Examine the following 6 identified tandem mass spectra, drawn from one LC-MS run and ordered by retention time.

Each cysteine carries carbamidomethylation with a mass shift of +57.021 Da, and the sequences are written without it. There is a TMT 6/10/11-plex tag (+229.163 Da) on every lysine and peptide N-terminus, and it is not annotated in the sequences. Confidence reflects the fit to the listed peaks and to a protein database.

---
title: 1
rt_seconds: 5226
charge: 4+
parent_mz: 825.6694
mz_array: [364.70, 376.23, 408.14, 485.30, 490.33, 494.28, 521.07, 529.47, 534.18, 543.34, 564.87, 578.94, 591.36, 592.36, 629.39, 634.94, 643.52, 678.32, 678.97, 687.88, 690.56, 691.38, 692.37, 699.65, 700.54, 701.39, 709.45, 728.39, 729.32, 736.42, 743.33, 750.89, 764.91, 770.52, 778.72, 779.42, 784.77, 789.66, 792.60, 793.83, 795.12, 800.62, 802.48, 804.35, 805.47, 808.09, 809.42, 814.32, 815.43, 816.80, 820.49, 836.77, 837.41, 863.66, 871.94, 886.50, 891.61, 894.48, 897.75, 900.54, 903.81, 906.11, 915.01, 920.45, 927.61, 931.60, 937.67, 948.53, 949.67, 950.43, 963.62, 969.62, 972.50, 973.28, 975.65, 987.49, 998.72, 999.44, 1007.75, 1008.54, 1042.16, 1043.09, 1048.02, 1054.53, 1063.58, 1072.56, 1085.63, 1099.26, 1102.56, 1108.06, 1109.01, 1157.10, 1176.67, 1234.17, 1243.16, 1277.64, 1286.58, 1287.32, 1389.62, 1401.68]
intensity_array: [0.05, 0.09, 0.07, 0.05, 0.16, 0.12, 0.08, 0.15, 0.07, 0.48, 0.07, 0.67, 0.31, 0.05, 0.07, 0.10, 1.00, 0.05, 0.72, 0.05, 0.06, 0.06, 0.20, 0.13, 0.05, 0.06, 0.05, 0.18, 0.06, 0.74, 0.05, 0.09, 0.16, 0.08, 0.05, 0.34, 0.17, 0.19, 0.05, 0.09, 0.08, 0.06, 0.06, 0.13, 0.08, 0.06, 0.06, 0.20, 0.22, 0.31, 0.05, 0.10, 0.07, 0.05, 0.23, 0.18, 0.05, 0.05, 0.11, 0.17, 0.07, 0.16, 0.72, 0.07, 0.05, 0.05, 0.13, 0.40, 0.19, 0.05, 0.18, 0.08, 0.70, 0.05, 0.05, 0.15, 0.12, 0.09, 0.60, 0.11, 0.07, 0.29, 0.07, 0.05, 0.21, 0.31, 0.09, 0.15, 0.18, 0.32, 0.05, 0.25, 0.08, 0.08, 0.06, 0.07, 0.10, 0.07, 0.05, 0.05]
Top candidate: YSVLQQHAEAN[Deamidated]GVDGVDALDTASHTNK
Estimated confidence: 98%
Alternative assignments: none
From protein: Sortilin (SORT1, Q99523)
Explained peaks:
- b9^2, 643.52
- b11^2, 736.42
- y16^2, 915.01
- b10^2, 678.97
- y17^2, 972.50
- b8^2, 578.94
- b17^2 or y18^2, 1007.75
- b7^2, 543.34
- b6, 948.53
- y13^2, 779.42
- y20^2, 1108.06
- y19^2, 1072.56
- y3, 591.36
- b18^2, 1043.09
- b20^2, 1157.10
- b14^2, 871.94
- y5, 815.43
- y19-H2O^2, 1063.58
- b13^2, 814.32
- b4, 692.37
- b6 13C, 949.67
- y8, 1102.56
- y6, 886.50
- y4, 728.39
- y17-H2O^2, 963.62
- y21^3, 784.77
- b15^2, 900.54
- y2, 490.33
- b12^2, 764.91
- y16-H2O^2, 906.11
- y7, 987.49
- b25^3, 937.67
- y7^2, 494.28
- y10 or b23^2, 1286.58
- y14^2, 836.77
- y1, 376.23
- y12^2, 750.89
- b7, 1085.63
- b22-H2O^2, 1234.17
- y21^2, 1176.67
- y4 13C, 729.32
- b22^2, 1243.16
- y11^2, 701.39
- b5-H2O, 802.48
- y11, 1401.68
- y4^2, 364.70
- b5, 820.49
- y3 13C, 592.36

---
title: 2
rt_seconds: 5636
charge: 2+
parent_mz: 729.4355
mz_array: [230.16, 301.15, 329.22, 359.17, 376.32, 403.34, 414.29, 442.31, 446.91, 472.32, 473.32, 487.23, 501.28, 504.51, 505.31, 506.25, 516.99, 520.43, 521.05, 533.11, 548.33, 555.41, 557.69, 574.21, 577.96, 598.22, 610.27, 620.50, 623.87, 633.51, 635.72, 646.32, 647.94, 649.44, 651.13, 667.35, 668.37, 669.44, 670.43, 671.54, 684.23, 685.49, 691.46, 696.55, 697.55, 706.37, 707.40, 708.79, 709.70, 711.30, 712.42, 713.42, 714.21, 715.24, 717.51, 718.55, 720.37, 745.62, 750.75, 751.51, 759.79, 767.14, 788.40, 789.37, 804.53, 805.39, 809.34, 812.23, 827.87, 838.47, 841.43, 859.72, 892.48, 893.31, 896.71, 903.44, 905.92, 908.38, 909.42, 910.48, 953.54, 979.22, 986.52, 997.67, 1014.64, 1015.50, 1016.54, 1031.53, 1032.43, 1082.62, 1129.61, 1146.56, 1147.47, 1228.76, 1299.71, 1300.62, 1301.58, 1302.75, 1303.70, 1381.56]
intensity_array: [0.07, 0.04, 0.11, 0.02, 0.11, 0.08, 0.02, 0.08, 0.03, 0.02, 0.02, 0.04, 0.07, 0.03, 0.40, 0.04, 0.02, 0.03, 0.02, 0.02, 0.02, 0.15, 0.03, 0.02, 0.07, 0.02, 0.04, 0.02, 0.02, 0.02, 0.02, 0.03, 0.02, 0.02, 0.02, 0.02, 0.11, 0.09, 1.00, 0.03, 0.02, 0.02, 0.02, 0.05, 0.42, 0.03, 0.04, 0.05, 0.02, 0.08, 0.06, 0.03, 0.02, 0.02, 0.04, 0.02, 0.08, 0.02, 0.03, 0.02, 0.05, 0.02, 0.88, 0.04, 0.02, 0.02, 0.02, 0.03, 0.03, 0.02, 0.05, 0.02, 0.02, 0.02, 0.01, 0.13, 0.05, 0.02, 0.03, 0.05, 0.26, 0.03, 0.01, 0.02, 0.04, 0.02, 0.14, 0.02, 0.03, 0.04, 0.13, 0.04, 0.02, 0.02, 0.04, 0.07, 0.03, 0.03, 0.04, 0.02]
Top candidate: VLLDPADEK
Estimated confidence: 99%
Alternative assignments: none
From protein: RNA polymerase II-associated factor 1 homolog (PAF1, Q8N7H5)
Explained peaks:
- b4, 670.43
- y5, 788.40
- y2, 505.31
- b7, 953.54
- b3, 555.41
- y7, 1016.54
- y8, 1129.61
- y6, 903.44
- y1, 376.32
- b1, 329.22
- prec-H2O^2, 720.37
- b2, 442.31
- y2-H2O, 487.23
- b8, 1082.62
- y5 13C, 789.37
- y2 13C, 506.25
- a1, 301.15
- b4 13C, 671.54
- y4, 691.46
- b6, 838.47
- y1-NH3, 359.17
- a2, 414.29

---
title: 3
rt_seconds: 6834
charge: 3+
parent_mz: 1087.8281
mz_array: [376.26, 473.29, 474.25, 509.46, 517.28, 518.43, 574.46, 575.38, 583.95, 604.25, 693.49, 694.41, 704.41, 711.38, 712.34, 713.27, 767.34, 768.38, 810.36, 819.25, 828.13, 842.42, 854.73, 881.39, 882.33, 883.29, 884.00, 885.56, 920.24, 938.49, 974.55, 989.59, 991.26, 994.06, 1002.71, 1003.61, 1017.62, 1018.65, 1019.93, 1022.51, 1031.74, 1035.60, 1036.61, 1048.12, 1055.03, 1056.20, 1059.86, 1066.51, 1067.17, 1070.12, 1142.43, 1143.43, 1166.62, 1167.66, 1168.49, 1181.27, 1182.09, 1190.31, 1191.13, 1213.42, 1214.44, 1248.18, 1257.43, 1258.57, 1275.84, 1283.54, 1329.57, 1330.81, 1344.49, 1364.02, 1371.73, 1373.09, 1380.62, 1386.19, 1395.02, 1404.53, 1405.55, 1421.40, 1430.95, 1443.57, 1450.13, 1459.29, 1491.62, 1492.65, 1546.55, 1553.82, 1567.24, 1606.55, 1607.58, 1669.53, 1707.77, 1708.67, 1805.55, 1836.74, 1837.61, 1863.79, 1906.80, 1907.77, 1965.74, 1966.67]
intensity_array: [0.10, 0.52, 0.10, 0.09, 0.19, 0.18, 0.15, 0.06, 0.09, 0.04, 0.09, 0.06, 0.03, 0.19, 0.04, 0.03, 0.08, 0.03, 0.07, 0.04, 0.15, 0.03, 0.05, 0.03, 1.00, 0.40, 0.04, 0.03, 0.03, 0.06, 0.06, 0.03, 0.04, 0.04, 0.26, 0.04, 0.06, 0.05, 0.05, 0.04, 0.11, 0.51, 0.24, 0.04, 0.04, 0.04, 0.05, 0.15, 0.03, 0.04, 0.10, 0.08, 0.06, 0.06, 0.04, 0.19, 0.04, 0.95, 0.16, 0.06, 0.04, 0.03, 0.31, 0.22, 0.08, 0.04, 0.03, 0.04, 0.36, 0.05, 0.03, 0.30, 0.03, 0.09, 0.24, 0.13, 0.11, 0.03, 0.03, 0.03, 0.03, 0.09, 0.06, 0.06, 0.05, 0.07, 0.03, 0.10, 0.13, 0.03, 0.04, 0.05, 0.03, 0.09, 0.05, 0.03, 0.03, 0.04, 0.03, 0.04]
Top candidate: DGDSYDPYDFSDTEEEMPQVHTPK with an M+1 precursor
Estimated confidence: 99%
Alternative assignments: none
From protein: DNA replication licensing factor MCM3 (MCM3, P25205)
Explained peaks:
- b6, 882.33
- y18^2, 1190.31
- y2, 473.29
- y7, 1035.60
- b6 13C, 883.29
- b21^2, 1344.49
- b9, 1257.43
- y21^2, 1373.09
- y15^2, 1002.71
- y7 13C, 1036.61
- b22^2, 1395.02
- b9 13C, 1258.57
- b3, 517.28
- y4, 711.38
- y3, 574.46
- y12^2, 828.13
- b10, 1404.53
- b10 13C, 1405.55
- b8, 1142.43
- y2 13C, 474.25
- b12, 1606.55
- y1, 376.26
- y8^2, 583.95
- y4-H2O, 693.49
- b14, 1836.74
- b20^2, 1275.84
- b5, 767.34
- b8 13C, 1143.43
- y11, 1553.82
- y7-H2O, 1017.62
- y8, 1166.62
- b11, 1491.62
- y3 13C, 575.38
- b11 13C, 1492.65
- y6, 938.49
- y16^2, 1059.86
- b14 13C, 1837.61
- b13 13C, 1708.67
- y7-H2O 13C, 1018.65
- y4 13C, 712.34
- b4, 604.25
- b13, 1707.77
- b15 13C, 1966.67
- y13^2, 885.56
- b5 13C, 768.38
- b15, 1965.74

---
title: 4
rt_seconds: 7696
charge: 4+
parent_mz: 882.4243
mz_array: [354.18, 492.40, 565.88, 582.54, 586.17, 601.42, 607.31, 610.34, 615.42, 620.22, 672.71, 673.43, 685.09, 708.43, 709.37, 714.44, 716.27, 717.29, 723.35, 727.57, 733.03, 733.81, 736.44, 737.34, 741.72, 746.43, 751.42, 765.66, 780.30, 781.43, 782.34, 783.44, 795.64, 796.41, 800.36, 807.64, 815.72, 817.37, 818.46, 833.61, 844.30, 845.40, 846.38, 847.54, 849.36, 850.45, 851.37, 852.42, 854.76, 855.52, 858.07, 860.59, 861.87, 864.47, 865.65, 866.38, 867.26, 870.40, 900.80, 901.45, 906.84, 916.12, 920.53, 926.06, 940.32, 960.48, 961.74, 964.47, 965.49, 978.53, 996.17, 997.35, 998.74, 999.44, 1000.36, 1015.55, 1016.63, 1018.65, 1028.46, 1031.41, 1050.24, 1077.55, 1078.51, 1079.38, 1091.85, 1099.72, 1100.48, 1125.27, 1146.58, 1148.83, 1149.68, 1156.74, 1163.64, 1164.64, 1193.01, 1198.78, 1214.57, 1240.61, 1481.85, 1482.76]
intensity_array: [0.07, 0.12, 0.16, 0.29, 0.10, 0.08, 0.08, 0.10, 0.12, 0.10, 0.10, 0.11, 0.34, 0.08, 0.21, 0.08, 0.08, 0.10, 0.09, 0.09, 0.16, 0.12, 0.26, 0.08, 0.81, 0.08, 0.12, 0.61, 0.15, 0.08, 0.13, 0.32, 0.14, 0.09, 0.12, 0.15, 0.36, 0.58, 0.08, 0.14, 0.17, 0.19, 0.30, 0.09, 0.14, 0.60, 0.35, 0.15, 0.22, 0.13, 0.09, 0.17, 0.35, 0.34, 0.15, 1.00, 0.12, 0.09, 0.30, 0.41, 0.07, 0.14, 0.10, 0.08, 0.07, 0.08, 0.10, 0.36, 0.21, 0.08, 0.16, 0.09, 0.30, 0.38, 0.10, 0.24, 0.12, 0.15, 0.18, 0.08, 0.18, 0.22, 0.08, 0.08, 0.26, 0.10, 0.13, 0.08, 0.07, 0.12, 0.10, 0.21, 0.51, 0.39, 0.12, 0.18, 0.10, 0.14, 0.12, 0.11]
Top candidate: EVLCDHM[Oxidation]VDGQPLAEDSGLHIIAACNPYR with an M+1 precursor
Estimated confidence: 85%
Alternative assignments: EVLCDHM[Oxidation]VDGQ[Deamidated]PLAEDSGLHIIAACNPYR, 15%
From protein: E3 ubiquitin-protein ligase RNF213 (RNF213, Q63HN8)
Explained peaks, taking the likeliest candidate:
- b11^2, 765.66
- b20^3, 817.37
- y18^2, 999.44
- y8, 964.47
- b5, 846.38
- y9, 1077.55
- b19^2, 1156.74
- y5, 709.37
- y22^2, 1198.78
- b7^2, 565.88
- y6, 780.30
- b6^2, 492.40
- b8^2, 615.42
- y10, 1214.57
- b13^2, 870.40
- b5 13C, 847.54
- y9 13C, 1078.51
- y6 13C, 781.43

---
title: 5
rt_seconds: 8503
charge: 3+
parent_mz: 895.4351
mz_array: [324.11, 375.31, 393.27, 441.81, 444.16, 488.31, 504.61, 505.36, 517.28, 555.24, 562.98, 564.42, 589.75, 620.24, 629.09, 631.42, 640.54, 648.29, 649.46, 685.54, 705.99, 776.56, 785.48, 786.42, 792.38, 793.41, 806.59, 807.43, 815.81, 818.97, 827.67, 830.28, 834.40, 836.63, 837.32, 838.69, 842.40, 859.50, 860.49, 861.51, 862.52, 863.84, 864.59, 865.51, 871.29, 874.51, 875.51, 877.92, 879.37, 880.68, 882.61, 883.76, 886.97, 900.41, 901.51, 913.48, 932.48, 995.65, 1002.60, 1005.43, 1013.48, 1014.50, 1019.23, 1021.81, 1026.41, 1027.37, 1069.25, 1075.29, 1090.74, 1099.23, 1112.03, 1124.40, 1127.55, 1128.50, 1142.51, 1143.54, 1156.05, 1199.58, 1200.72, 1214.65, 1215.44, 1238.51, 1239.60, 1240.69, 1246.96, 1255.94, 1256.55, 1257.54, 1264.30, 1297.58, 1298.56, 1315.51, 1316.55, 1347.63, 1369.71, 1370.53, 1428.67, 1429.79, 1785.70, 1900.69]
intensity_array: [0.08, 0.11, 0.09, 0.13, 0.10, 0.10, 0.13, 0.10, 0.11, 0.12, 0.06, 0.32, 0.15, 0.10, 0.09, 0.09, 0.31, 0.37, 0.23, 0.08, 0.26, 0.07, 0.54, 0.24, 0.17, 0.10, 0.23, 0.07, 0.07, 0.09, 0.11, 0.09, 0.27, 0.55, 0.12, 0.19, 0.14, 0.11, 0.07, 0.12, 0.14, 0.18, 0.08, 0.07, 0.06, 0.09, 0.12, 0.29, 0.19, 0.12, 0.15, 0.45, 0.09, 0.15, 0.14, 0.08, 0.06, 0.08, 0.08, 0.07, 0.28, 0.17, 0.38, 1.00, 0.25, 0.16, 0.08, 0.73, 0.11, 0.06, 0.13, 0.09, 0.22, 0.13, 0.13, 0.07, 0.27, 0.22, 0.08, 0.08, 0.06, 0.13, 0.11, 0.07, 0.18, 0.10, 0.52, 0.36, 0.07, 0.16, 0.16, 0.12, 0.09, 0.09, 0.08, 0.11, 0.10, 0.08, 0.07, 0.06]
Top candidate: LSSCDSFTSTINELN[Deamidated]HCLSLR
Estimated confidence: 98%
Alternative assignments: none
From protein: Bifunctional glutamate/proline--tRNA ligase (EPRS1, P07814)
Explained peaks:
- b13^2, 836.63
- y6, 785.48
- y10, 1256.55
- b14-H2O^2, 883.76
- b16^2, 1019.23
- y5, 648.29
- y10 13C, 1257.54
- b8^2, 564.42
- y8, 1013.48
- b11-H2O^2, 705.99
- b7, 1026.41
- y6 13C, 786.42
- b8, 1127.55
- b6, 879.37
- y8 13C, 1014.50
- b5, 792.38
- b10-H2O 13C, 1298.56
- b10-H2O, 1297.58
- b7 13C, 1027.37
- y7, 900.41
- b8 13C, 1128.50
- y10-H2O, 1238.51
- y9, 1142.51
- b10, 1315.51
- y3, 375.31
- y10-H2O 13C, 1239.60
- b3, 517.28
- b5 13C, 793.41
- y4, 488.31
- b11, 1428.67
- y10^2, 629.09
- b10 13C, 1316.55
- y6^2, 393.27
- b11 13C, 1429.79
- y11^2, 685.54
- b9, 1214.65
- y11, 1369.71
- y9 13C, 1143.54
- b17^2, 1099.23

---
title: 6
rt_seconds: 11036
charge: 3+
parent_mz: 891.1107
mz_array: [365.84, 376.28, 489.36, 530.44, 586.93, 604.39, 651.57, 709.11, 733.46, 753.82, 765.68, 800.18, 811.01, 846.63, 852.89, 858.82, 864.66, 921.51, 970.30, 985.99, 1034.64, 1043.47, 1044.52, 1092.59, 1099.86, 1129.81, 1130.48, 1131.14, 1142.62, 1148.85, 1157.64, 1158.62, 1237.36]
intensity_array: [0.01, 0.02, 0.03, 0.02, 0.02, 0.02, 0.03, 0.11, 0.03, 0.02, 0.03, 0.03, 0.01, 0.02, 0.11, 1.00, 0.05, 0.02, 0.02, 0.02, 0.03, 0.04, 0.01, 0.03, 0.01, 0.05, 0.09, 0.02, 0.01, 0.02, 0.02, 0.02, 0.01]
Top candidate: RNDDISELEDLS[Phospho]ELEDLK
Estimated confidence: 98%
Alternative assignments: none
From protein: SWI/SNF-related matrix-associated actin-dependent regulator of chromatin subfamily A containing DEAD/H box 1 (SMARCAD1, Q9H4L7)
Explained peaks:
- prec-H3PO4^3, 858.82
- b10^2, 709.11
- b13-H3PO4^2, 864.66
- b16-H3PO4^2, 1043.47
- b11^2, 765.68
- b12-H3PO4^2, 800.18
- b9^2, 651.57
- y2, 489.36
- b15^2, 1034.64
- y4, 733.46
- y5, 846.63
- b7^2, 530.44
- y3, 604.39
- y1, 376.28
- y8-H3PO4, 1157.64

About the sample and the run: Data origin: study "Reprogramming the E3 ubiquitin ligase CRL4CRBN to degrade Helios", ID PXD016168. Species sampled: Homo sapiens. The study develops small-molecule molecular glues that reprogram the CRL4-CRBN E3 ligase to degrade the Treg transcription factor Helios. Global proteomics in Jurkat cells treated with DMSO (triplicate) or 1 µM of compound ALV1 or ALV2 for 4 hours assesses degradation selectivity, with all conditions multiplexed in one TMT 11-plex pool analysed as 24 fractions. The proteins underwent trypsin digestion. The mass spectrometer used was Orbitrap Fusion Lumos, with CID as the fragmentation method. MS2 resolution: low (0.5 m/z tolerance).